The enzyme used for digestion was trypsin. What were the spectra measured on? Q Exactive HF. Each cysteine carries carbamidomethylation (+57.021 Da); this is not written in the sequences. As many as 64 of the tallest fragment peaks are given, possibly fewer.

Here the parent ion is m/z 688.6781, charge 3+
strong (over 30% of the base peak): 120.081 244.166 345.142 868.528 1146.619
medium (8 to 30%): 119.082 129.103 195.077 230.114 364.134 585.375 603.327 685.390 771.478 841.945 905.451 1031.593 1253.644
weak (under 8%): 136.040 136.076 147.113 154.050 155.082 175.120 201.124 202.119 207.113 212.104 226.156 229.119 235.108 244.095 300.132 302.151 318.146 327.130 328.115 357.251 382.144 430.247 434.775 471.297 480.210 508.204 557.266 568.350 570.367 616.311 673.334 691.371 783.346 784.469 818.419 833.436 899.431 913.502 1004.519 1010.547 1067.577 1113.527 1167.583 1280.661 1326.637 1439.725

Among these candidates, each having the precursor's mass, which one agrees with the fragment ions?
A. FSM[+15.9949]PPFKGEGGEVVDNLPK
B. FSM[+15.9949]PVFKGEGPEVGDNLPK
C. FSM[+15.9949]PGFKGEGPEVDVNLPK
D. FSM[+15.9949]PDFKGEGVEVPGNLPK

Which one? C, FSM[+15.9949]PGFKGEGPEVDVNLPK. A count of matched b and y ions gives 10 for A, 7 for B, 14 for C and 7 for D.

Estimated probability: 99%
Peaks accounted for:
120.08: immonium F
129.10: y_1-H2O
147.11: y_1
207.11: a_2
226.16: y_2-H2O
235.11: b_2
244.10: int(GEG)
244.17: y_2
302.15: int(PGF)
318.15: b_3-CH4SO
357.25: y_3
364.13: b_3-H2O
382.14: b_3
430.25: int(PGFK)
471.30: y_4
570.37: y_5
616.31: int(PGFKGE)
685.39: y_6
691.37: y_13^2+
833.44: y_16-NH3^2+
841.95: y_16^2+
913.50: y_8
1010.55: y_9
1067.58: y_10
1253.64: y_12